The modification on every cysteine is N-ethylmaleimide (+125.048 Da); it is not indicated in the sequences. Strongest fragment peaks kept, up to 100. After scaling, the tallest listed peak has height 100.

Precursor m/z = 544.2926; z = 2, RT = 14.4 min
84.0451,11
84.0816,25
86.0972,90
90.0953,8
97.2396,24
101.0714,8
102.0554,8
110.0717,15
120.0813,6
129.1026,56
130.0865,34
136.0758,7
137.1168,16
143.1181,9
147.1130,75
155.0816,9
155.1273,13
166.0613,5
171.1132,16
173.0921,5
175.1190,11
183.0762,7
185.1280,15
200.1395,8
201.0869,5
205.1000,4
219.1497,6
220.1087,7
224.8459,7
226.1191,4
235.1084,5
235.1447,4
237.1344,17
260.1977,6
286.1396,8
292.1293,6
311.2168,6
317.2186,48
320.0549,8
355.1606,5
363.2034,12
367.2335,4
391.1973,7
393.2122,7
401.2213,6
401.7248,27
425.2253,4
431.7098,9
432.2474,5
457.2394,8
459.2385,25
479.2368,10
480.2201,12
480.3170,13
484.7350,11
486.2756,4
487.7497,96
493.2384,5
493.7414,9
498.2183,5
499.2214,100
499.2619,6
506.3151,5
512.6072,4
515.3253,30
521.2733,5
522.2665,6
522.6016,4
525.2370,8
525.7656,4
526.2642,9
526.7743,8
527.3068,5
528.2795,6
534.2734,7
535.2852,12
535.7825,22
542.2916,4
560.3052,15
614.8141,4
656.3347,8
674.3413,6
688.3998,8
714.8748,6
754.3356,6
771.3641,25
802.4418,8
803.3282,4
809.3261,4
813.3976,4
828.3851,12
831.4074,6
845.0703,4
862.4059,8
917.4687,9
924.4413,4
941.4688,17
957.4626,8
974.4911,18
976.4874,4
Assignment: LGDNKQDGIK (prob. 0.99)
Backbone bonds with an ion: 9 of 9 | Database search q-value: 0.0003 | From protein: Nuclear pore complex protein Nup58 (Nup58, Q9VDV3) | Residues: 299-308 | Protein's organism: Drosophila melanogaster | Stretches of unproven order: none
Fragment matches: imm Q-NH3 = 84.0451 | imm K-NH3 = 84.0816 | imm L/I = 86.0972 | imm Q = 101.0714 | y1-H2O = 129.1026 | y1-NH3 = 130.0865 | a2 = 143.1181 | y1 = 147.1130 | b2 = 171.1132 | y2 = 260.1977 | b3 = 286.1396 | y3 = 317.2186 | y7-NH3++ = 393.2122 | y7++ = 401.7248 | y4 = 432.2474 | y8++ = 459.2385 | y9-NH3++ = 479.2368 | y9++ = 487.7497 | b5 = 528.2795 | prec-H2O++ = 535.2852 | prec-NH3++ = 535.7825 | y5-H2O = 542.2916 | y5 = 560.3052 | b6 = 656.3347 | y6 = 688.3998 | b7-NH3 = 754.3356 | b7 = 771.3641 | y7 = 802.4418 | b8 = 828.3851 | y8 = 917.4687 | b9-NH3 = 924.4413 | b9 = 941.4688 | y9-NH3 = 957.4626 | y9 = 974.4911

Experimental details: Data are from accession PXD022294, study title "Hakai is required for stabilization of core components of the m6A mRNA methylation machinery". Sample: Drosophila melanogaster. Sample conditions: strain: S2R+; material: cells; silac mix: Hakai knockdown (heavy) vs lacZ control knockdown (light), forward. The protein sample was treated with trypsin for digestion. Acquisition: HCD on Q Exactive Plus.